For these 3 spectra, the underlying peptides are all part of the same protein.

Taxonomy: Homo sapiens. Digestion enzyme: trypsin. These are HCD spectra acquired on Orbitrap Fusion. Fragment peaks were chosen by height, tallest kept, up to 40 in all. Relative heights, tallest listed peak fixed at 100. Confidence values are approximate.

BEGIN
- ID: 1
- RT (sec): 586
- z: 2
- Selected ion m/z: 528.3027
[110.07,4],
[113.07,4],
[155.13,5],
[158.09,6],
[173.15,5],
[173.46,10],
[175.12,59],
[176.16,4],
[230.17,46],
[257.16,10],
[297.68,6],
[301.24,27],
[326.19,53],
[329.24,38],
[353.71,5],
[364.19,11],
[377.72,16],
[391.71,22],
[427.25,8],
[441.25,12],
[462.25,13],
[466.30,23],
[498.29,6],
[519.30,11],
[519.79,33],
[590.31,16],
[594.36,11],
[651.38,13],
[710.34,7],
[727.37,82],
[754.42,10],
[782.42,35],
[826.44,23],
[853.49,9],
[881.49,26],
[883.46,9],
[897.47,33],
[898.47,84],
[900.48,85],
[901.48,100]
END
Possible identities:
- (tmt)-VHQGMVR (0.99)
Peak identities: 110.07 -> imm(H); 158.09 -> y1-NH3; 175.12 -> y1; 230.17 -> tag ion; 257.16 -> y2-NH3; 301.24 -> a1; 326.19 -> b4++; 329.24 -> b1; 364.19 -> y6++; 391.71 -> b5++; 441.25 -> b6++; 462.25 -> y4; 466.30 -> b2; 519.30 -> parent-H2O++; 519.79 -> parent-NH3++; 590.31 -> y5; 594.36 -> b3; 651.38 -> b4; 710.34 -> y6-NH3; 727.37 -> y6; 754.42 -> a5; 782.42 -> b5; 853.49 -> a6; 881.49 -> b6

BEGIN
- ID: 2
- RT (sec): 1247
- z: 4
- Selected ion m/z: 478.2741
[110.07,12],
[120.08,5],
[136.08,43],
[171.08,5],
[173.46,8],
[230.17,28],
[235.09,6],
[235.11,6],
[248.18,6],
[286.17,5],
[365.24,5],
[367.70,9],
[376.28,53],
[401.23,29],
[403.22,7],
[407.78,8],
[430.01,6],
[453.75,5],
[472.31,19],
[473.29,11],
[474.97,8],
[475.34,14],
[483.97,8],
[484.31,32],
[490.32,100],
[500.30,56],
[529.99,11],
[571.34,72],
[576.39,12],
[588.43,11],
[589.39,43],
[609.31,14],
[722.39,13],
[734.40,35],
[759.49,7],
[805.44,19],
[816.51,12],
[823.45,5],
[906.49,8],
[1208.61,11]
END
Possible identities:
- (tmt)-GNVAYATSTGGIVNK(tmt) (0.99)
Peak identities: 136.08 -> imm(Y); 230.17 -> tag ion; 235.11 -> int(AY); 376.28 -> y1; 401.23 -> b2; 472.31 -> a3; 473.29 -> y2-NH3; 490.32 -> y2; 500.30 -> b3; 571.34 -> b4; 589.39 -> y3; 734.40 -> b5; 759.49 -> y5; 805.44 -> b6; 816.51 -> y6; 906.49 -> b7; 1208.61 -> b11

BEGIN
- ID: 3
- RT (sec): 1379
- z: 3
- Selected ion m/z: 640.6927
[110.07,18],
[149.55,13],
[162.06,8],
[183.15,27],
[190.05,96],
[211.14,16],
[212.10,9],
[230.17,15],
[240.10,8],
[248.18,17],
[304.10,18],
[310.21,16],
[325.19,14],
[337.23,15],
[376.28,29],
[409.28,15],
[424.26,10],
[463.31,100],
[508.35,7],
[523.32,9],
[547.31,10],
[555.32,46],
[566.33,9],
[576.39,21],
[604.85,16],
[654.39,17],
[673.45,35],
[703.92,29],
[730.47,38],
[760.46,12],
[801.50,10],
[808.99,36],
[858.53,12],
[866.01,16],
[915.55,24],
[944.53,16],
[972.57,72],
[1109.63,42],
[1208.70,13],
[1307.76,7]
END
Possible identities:
- (ac)-M(ox)NPIVVVHGGGAGPISK(tmt) (0.99)
Peak identities: 110.07 -> imm(H); 162.06 -> a1; 183.15 -> int(PI-CO); 190.05 -> b1; 211.14 -> int(PI); 212.10 -> int(NP); 230.17 -> tag ion; 240.10 -> b2-CH4SO; 304.10 -> b2; 310.21 -> int(PIV); 325.19 -> int(NPI); 337.23 -> y4++; 376.28 -> y1; 409.28 -> int(PIVV); 424.26 -> int(NPIV); 463.31 -> y2; 508.35 -> int(PIVVV); 555.32 -> y10++; 576.39 -> y3; 604.85 -> y11++; 654.39 -> y12++; 673.45 -> y4; 703.92 -> y13++; 730.47 -> y5; 760.46 -> y14++; 801.50 -> y6; 808.99 -> y15++; 858.53 -> y7; 866.01 -> y16++; 915.55 -> y8; 972.57 -> y9; 1109.63 -> y10; 1208.70 -> y11; 1307.76 -> y12

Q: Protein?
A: Isoaspartyl peptidase/L-asparaginase (ASRGL1, Q7L266).

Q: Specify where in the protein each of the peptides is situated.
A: MNPIVVVHGGGAGPISK (1-17), VHQGMVR (23-29), GNVAYATSTGGIVNK (178-192).

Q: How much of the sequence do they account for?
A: Coverage 13% (39/308 residues).